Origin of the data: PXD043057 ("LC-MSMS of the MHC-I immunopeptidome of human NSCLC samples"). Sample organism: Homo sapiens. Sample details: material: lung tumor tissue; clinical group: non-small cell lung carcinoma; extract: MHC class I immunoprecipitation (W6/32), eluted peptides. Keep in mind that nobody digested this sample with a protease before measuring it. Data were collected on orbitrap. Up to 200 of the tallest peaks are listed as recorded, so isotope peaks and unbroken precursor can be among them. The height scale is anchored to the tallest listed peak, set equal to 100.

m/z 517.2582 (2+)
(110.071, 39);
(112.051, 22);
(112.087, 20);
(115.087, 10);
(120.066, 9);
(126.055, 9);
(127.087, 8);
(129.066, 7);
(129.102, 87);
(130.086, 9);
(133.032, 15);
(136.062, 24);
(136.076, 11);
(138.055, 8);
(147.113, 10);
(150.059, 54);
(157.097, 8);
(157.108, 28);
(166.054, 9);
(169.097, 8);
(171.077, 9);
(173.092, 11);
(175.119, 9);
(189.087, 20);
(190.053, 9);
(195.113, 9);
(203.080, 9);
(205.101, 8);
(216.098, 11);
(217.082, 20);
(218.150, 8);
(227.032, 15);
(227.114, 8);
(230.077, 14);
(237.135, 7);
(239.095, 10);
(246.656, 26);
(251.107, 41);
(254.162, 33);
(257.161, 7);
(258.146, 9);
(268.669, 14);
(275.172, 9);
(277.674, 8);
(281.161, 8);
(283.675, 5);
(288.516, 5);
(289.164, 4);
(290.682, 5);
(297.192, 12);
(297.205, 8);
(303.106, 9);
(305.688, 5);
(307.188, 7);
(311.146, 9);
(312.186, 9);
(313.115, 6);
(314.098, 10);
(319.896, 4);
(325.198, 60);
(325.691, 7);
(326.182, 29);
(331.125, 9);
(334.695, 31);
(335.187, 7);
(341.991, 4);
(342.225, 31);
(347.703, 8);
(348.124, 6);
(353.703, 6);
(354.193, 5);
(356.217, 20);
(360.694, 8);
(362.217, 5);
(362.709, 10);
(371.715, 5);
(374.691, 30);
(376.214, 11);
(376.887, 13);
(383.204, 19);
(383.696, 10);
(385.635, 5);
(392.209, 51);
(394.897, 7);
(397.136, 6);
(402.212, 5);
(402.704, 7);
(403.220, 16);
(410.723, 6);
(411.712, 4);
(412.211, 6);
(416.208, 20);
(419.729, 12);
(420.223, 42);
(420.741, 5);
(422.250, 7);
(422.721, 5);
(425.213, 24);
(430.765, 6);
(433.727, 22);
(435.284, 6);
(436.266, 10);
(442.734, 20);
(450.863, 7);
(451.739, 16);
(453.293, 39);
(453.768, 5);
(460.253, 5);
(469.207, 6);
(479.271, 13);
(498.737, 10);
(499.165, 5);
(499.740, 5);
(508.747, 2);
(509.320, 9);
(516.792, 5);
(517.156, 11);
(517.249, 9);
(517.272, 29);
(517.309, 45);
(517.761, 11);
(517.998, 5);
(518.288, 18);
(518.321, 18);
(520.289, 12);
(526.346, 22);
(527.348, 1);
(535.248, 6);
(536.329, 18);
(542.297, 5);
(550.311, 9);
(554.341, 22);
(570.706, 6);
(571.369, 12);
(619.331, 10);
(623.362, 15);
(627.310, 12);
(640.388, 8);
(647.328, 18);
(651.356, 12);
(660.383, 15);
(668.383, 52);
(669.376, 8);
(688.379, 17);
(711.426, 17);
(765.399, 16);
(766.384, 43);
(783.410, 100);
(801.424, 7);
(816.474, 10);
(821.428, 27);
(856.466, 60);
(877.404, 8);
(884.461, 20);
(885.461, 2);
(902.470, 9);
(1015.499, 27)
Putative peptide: RPAKTNDTM
Conf.: 99%
Calculated monoisotopic mass: 1032.5022 Da | Intensity explained: 39% | Cleavages seen: 8 of 8 | Source protein: SET-binding protein (SETBP1, Q9Y6X0) | Protein's organism: Homo sapiens | Order not shown by the fragments: none
Peaks accounted for:
- b7, 783.410
- b3, 325.198
- a8, 856.466
- y1, 150.059
- b6, 668.383
- b7++, 392.209
- b7-NH3, 766.384
- y2, 251.107
- b4, 453.293
- b2, 254.162
- b6++, 334.695
- b6-NH3++, 326.182
- b5, 554.341
- b8-H2O++, 433.727
- a5, 526.346
- b8, 884.461
- Imm-R-NH3, 112.087
- b8++, 442.734
- b7-H2O++, 383.204
- b5-H2O, 536.329
- b7-H2O, 765.399
- b5-H2O++, 268.669
- int(PAK), 297.192
- b6-NH3, 651.356
- int(PAKTND), 627.310
- b4-NH3, 436.266
- b7-NH3++, 383.696
- int(TND), 331.125
- a3, 297.205
- a6, 640.388
- b5++, 277.674
- y8, 877.404
- b3-H2O, 307.188
- b6-H2O++, 325.691
- b2-NH3, 237.135
- int(TND-H2O), 313.115
- y3-H2O, 348.124
- b4-H2O, 435.284
- b8 isotope, 885.461
- prec-NH3++, 508.747
- a5 isotope, 527.348